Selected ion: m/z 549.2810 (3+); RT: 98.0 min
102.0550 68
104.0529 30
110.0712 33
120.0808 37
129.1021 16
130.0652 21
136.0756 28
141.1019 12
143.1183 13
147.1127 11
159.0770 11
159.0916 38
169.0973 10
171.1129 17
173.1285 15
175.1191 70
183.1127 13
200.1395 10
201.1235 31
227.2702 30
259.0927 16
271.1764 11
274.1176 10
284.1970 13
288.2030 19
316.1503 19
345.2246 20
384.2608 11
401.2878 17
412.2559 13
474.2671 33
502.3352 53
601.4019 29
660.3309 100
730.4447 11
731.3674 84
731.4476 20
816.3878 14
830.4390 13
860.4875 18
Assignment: LSDISWNVAGEEAVR
Estimated confidence: almost certain
Runners-up: none
PTMs: none | Precursor error: +6.3 ppm | Explained intensity: 55% | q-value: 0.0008 | Neutral mass: 1644.821 Da
Identified fragments:
102.06: immonium E
143.12: int(VA-CO)
159.09: immonium W
171.11: int(VA)
173.13: a2+
175.12: y1+
183.11: b2-H2O+
201.12: b2+
259.09: int(EE)
274.12: int(SW)
316.15: b3+
345.22: y3+
474.27: y4+
660.33: y6+
731.37: y7+
816.39: b7+
830.44: y8+

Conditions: The proteins were cleaved with trypsin. The data were collected using HCD fragmentation.